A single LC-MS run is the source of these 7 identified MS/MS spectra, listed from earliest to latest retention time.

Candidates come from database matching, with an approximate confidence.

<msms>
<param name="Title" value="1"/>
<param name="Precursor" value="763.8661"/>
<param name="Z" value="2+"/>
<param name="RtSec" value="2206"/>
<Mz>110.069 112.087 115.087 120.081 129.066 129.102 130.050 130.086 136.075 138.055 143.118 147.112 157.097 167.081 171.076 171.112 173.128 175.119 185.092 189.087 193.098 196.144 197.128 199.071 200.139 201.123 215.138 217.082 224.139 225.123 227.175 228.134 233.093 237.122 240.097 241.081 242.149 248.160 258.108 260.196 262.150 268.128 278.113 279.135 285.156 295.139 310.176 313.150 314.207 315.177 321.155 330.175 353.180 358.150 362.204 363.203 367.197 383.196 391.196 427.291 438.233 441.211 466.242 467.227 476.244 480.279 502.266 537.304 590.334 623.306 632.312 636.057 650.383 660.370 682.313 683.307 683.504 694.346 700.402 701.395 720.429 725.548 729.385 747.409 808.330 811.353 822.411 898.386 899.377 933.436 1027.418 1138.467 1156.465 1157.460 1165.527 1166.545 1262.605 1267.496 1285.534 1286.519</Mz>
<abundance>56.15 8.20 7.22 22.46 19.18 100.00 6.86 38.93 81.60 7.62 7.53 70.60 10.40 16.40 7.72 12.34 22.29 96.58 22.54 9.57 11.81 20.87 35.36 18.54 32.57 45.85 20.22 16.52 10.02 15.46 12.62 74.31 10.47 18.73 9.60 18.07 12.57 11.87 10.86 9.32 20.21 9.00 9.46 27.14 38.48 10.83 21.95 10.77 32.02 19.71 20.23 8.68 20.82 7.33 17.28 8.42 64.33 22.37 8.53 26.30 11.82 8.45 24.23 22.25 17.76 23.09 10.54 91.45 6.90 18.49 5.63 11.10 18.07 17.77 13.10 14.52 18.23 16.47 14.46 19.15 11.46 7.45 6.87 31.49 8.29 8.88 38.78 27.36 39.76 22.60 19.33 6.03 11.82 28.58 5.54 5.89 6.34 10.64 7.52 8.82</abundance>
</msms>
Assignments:
129.102 y1-H2O
136.075 imm(Y)
147.112 y1
201.123 y2-NH3
130.086 y1-NH3
822.411 y9
200.139 y2-H2O
933.436 y10-NH3
120.081 imm(F)
383.196 y8++
467.227 y10-NH3++
237.122 a2
623.306 y6
476.244 y5
362.204 y4
694.346 y7
295.139 PSQ-H2O internal
313.150 PSQ internal
1262.605 y13
1165.527 b11
Matches:
* YTPSQQGAAFNSGAK, 0.99
Mods: none | Chemical formula: C66H99N19O23 | Error: +1.0 ppm | Intensity explained: 29% | Cleavages seen: 8 of 14

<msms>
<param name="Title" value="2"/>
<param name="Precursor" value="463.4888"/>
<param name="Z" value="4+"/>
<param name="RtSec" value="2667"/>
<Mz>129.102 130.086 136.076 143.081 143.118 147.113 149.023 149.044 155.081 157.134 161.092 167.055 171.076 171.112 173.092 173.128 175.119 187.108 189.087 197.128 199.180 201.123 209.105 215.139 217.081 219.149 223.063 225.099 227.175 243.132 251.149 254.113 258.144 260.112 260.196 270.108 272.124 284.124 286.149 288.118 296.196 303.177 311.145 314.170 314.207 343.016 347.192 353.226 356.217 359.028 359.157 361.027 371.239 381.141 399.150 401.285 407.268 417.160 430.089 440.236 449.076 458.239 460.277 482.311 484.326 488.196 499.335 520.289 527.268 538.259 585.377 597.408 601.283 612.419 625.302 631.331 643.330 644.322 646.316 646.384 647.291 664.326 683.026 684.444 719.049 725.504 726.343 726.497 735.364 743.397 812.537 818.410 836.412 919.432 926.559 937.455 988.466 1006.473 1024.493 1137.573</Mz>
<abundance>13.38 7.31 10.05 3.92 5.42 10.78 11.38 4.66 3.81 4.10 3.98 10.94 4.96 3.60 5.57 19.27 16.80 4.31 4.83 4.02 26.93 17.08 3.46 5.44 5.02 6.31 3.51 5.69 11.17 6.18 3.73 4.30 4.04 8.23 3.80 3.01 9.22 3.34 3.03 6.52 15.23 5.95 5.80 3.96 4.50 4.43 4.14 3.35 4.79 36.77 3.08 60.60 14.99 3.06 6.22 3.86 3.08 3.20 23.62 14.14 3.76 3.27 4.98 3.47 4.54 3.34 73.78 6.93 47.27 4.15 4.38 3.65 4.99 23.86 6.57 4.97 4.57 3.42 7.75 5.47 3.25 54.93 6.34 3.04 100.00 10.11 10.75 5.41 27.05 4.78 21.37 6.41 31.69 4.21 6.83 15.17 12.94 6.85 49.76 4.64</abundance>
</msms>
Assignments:
664.326 y5
1024.493 y9
527.268 y4
836.412 y7
735.364 y6
199.180 a2
175.119 y1
937.455 y8
440.236 y3
227.175 b2
646.316 y5-H2O
1006.473 y9-H2O
288.118 ATD internal
303.177 y2
356.217 b3
1137.573 y10
643.330 b6
314.170 IEA internal
417.160 EATD internal
359.157 ATDA internal
286.149 y2-NH3
270.108 ATD-H2O internal
Matches:
* IIEATDAISTTAHSHQR, 0.99
Mods: none | Chemical formula: C77H127N25O28 | Error: -1.2 ppm | Intensity explained: 31% | Cleavages seen: 13 of 16

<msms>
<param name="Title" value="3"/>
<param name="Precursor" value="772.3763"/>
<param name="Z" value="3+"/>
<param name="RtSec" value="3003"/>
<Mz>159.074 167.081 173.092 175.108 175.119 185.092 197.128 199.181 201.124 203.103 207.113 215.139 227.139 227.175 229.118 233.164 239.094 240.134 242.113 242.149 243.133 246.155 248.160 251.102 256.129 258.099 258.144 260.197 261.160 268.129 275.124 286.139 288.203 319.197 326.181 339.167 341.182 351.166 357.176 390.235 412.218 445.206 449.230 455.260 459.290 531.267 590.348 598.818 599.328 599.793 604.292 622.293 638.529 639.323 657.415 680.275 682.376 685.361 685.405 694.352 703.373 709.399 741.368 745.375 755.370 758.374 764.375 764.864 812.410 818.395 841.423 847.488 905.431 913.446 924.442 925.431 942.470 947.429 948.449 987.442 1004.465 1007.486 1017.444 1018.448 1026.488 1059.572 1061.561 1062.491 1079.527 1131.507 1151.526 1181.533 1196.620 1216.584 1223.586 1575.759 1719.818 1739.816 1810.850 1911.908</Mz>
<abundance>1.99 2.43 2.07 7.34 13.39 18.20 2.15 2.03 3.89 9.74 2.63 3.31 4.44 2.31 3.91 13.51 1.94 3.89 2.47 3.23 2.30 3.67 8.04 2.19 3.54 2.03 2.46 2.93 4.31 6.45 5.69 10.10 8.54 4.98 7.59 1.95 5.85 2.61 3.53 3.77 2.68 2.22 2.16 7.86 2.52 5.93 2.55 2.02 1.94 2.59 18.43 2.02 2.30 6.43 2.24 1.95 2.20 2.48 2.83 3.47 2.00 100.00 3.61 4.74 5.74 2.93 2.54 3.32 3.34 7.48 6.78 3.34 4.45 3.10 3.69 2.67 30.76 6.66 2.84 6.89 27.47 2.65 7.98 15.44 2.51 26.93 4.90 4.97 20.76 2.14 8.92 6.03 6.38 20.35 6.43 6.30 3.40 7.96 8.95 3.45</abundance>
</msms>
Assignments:
1059.572 y10
185.092 b2-H2O
286.139 b3-H2O
203.103 b2
248.160 y2
175.108 a2
947.429 y17-NH3++
1196.620 y11
1575.759 y14
319.197 y3
905.431 y16++
390.235 y4
847.488 y8
590.348 y6
598.818 y11++
Matches:
* TTTTTAYSYEHPDKESLAATK, 0.99
Mods: none | Chemical formula: C100H155N25O38 | Error: +4.6 ppm | Intensity explained: 18% | Cleavages seen: 10 of 20

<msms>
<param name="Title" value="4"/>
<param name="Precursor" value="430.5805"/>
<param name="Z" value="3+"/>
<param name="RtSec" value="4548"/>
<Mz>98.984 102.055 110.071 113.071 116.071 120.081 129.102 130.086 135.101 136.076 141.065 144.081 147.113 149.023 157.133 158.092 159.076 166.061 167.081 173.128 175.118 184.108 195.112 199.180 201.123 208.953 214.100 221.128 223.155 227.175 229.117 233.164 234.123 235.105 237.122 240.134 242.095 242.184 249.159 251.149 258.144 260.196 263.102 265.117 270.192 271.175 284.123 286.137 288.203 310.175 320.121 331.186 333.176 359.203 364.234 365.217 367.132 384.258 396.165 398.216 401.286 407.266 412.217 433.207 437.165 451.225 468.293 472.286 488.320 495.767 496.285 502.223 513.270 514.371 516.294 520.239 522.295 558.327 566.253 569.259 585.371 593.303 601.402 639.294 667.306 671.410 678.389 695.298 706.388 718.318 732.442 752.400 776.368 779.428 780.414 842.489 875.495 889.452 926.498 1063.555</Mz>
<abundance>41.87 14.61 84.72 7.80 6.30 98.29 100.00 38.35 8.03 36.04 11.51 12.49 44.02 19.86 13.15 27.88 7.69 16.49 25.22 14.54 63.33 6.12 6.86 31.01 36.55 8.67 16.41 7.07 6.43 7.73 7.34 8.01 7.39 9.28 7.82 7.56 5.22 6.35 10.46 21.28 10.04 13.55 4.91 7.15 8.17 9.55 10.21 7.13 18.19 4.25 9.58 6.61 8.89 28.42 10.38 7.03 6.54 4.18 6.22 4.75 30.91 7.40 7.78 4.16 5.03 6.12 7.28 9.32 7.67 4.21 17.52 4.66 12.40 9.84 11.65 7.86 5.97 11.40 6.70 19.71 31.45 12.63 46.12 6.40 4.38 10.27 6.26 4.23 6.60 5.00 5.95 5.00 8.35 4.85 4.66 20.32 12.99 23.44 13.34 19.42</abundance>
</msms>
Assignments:
129.102 y1-H2O
120.081 imm(F)
110.071 imm(H)
147.113 y1
130.086 y1-NH3
199.180 a2
1063.555 y8
102.055 imm(E)
260.196 y2
926.498 y7
364.234 b3
520.239 FEKD internal
227.175 b2
407.266 y3
242.184 y2-H2O
522.295 y4
779.428 y6
398.216 IHF internal
Matches:
* IIHFEKDFLK, 0.99
Mods: none | Chemical formula: C63H96N14O15 | Error: +1.3 ppm | Intensity explained: 33% | Cleavages seen: 7 of 9

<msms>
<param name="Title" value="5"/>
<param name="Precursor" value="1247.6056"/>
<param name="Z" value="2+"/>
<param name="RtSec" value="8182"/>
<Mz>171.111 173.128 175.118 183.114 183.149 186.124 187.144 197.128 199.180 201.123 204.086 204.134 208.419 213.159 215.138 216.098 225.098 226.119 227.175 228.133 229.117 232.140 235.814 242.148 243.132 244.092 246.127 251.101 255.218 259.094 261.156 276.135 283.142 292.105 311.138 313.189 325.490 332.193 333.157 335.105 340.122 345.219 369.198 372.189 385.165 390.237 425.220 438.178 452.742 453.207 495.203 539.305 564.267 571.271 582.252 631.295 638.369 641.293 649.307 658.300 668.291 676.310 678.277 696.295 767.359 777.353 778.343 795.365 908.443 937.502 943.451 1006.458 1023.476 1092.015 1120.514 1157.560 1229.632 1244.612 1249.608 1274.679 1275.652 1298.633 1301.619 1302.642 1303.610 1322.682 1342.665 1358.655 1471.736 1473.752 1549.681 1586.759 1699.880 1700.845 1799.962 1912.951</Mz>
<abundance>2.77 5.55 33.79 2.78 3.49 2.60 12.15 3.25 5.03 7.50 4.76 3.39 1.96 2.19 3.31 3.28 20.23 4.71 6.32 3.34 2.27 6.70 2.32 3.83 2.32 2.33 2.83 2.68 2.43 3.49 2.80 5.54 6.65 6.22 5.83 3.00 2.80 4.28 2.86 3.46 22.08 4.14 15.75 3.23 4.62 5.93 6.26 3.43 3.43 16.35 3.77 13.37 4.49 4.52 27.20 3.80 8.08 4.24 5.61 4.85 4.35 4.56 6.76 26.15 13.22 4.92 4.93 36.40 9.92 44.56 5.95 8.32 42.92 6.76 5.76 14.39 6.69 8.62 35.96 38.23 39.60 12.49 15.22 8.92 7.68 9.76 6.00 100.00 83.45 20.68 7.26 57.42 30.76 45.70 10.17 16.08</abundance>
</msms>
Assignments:
1358.655 y14
1471.736 y15
1586.759 y16
937.502 y9
1023.476 b9
795.365 b7
175.118 y1
1699.880 y17
582.252 b5
696.295 b6
340.122 b3
225.098 b2
453.207 b4
1912.951 y19
369.198 y3
1301.619 y13
539.305 y5
908.443 b8
1244.612 y12
1006.458 b9-NH3
638.369 y6
201.123 DL-CO internal
678.277 b6-H2O
232.140 y2
778.343 b7-NH3
777.353 b7-H2O
228.133 IGG internal
215.138 LE-CO internal
216.098 EN-CO internal
171.111 IG internal
244.092 EN internal
243.132 LE internal
229.117 DL internal
213.159 VL internal
Matches:
* HSDLENVLDIGGSGYPAMVAVHGR, 0.99
Mods: none | Chemical formula: C107H168N32O35S | Error: -4.2 ppm | Intensity explained: 59% | Cleavages seen: 17 of 23

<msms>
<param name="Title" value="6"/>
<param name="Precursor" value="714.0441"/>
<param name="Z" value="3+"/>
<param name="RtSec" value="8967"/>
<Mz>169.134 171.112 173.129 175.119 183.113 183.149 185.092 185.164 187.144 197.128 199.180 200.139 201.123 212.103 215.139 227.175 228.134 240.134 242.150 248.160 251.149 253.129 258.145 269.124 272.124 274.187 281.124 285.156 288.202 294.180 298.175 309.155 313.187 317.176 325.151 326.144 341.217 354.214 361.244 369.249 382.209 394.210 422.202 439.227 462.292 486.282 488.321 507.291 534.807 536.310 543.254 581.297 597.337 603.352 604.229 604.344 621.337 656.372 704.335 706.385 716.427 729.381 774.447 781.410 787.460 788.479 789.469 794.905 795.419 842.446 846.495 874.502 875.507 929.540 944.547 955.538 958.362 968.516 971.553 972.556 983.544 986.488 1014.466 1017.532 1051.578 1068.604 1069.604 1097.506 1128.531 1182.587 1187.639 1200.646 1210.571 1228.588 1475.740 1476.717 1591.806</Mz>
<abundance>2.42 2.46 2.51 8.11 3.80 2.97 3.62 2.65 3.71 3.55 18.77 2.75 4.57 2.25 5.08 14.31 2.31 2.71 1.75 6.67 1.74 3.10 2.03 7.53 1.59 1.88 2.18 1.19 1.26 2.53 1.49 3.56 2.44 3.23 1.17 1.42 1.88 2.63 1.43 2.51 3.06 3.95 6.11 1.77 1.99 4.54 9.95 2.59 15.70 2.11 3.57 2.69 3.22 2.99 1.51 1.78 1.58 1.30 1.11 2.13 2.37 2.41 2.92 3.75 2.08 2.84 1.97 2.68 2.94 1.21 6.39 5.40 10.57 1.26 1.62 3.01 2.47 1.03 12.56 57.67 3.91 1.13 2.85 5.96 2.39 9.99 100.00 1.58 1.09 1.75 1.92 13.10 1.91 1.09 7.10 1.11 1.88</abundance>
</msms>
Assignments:
1475.740 y14
248.160 y2
846.495 y8
422.202 b5-NH3
983.544 y9
794.905 y15++
171.112 b2
462.292 y4
789.469 y7
1187.639 y11
439.227 b5
361.244 y3
842.446 y16-H2O++
Matches:
* LGPGNILGC(cam)AGFHGDVLTLTK, 0.90
Mods: carbamidomethylation on C9 | Chemical formula: C95H154N26O28S | Error: -2.0 ppm | Intensity explained: 9% | Cleavages seen: 11 of 20

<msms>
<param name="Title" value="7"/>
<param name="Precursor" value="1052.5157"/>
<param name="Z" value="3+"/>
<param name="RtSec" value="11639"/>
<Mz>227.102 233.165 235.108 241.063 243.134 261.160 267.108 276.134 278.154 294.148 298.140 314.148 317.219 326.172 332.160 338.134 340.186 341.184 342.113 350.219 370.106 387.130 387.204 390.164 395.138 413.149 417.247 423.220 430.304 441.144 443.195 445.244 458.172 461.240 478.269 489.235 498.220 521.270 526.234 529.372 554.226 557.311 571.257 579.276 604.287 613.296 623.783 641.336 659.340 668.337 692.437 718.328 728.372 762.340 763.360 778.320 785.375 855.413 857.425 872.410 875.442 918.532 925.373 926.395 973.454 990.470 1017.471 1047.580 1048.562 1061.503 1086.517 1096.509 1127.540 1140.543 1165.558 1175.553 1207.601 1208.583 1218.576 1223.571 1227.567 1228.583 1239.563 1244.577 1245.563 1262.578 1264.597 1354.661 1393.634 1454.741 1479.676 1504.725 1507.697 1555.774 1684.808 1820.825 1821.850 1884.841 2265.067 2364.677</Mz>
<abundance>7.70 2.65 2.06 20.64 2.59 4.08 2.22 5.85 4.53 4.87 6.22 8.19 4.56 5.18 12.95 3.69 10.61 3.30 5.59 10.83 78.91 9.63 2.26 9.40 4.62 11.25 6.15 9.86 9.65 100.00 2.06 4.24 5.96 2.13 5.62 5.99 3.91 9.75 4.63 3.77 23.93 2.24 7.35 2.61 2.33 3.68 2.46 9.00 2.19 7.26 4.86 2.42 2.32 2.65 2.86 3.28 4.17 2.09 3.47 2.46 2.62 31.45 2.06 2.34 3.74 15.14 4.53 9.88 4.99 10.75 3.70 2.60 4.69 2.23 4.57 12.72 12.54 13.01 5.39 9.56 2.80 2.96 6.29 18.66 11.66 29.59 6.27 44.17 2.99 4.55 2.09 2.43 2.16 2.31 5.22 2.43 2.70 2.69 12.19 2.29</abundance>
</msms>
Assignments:
1354.661 y11
918.532 y8
1262.578 b11
1244.577 b11-H2O
990.470 b8
1175.553 b10
1207.601 y10
1245.563 b11-NH3
350.219 b3
1061.503 b9
340.186 PLE internal
1047.580 y9
430.304 y4
387.130 C(cam)EP internal
1223.571 b21-H2O++
390.164 PEY internal
641.336 b5
489.235 PEYV internal
1684.808 b15-H2O
692.437 y6
526.234 YQSF internal
317.219 y3
529.372 y5
973.454 b8-NH3
857.425 b7-H2O
875.442 b7
579.276 b10-H2O++
728.372 b6
659.340 PEYVLG internal
Matches:
* VLHYQSFDANSPLETVFC(cam)EPEYVLGLK, 0.99
Mods: carbamidomethylation on C18 | Chemical formula: C145H215N33O44S | Error: -2.2 ppm | Intensity explained: 37% | Cleavages seen: 16 of 26

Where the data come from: Sample: Schistosoma mansoni. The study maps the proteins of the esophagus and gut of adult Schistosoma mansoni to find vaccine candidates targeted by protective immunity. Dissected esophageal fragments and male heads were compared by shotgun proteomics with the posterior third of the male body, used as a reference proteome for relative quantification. The digest was prepared with trypsin.